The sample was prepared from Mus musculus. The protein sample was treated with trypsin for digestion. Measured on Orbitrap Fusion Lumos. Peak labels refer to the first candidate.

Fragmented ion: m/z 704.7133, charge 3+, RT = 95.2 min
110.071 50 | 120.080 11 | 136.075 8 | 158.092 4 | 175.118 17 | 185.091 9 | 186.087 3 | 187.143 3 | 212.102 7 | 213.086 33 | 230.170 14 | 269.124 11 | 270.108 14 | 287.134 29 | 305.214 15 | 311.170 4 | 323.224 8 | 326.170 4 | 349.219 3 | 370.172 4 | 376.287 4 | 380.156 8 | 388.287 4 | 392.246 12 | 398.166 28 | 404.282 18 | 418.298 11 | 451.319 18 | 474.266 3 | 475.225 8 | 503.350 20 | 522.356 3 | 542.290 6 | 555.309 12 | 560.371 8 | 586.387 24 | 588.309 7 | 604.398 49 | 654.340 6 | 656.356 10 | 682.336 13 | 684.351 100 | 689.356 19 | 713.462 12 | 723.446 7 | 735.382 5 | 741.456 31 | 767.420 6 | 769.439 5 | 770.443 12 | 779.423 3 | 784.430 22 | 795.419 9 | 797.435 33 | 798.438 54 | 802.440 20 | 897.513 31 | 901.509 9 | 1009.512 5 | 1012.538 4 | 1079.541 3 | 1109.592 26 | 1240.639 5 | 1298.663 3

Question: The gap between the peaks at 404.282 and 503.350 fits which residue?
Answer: A gap of 99.068 fits valine (V), residue mass 99.068.

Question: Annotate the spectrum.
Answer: y1 at 175.118; y4 at 474.266; y7 at 784.430; y8 at 897.513; y9 at 1012.538; y10 at 1109.592; y11 at 1240.639; b1 at 404.282; b2 at 503.350; b3 at 604.398; b4 at 741.456; y1-NH3 at 158.092; y2-NH3 at 287.134; b3-H2O at 586.387; b4-H2O at 723.446; a1 at 376.287; a4 at 713.462; internal PNV at 311.170; internal PDL at 326.170; immonium H at 110.071; cleaved tag at 305.214

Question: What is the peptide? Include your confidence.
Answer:
1) (tmtpro)-VVTHMMPDLPNVGLER (firm, 98%)